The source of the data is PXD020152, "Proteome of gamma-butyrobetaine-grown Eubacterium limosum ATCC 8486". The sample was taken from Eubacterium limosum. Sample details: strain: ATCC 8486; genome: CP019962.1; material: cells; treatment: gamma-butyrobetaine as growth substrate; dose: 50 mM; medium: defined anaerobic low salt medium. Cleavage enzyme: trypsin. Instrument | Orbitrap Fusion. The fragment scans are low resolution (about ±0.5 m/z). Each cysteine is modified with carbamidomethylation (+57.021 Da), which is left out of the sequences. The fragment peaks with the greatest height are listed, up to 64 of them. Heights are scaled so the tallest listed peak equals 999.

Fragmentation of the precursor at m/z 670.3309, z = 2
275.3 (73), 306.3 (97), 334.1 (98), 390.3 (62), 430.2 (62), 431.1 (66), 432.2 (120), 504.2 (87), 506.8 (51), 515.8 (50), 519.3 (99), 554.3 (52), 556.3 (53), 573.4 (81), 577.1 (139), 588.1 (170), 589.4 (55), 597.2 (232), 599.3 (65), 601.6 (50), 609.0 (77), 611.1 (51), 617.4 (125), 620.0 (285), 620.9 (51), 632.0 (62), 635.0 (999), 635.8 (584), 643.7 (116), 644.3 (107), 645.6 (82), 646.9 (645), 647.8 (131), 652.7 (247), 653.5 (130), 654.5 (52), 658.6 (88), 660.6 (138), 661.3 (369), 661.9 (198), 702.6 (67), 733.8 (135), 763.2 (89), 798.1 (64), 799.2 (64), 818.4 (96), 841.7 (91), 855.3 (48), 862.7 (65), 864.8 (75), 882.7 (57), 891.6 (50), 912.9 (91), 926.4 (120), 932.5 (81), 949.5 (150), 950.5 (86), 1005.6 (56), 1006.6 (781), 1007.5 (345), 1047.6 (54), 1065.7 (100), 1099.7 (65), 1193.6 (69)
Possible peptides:
- FWGSELTEDKK	near certain
Mods: none | Calculated monoisotopic mass: 1338.6456 Da | Precursor mass error: +1.2 ppm | Explained intensity: 29% | Bonds covered: 6 of 10 | From protein: Isoleucine--tRNA ligase (ileS, A0AAC9W1N0) | Protein's organism: Eubacterium limosum | Observed mass: 1338.647 Da
Identified fragments:
ion	m/z
y2	275.3
a2	306.3
b2	334.1
y3	390.3
y9^2	504.2
y4	519.3
y10^2 or b10^2	597.2
prec-H2O^2	661.3
b8-H2O or y8-NH3	932.5
y8	949.5
y9	1006.6
y9 M+1	1007.5
b9-H2O	1047.6
b9	1065.7
b10	1193.6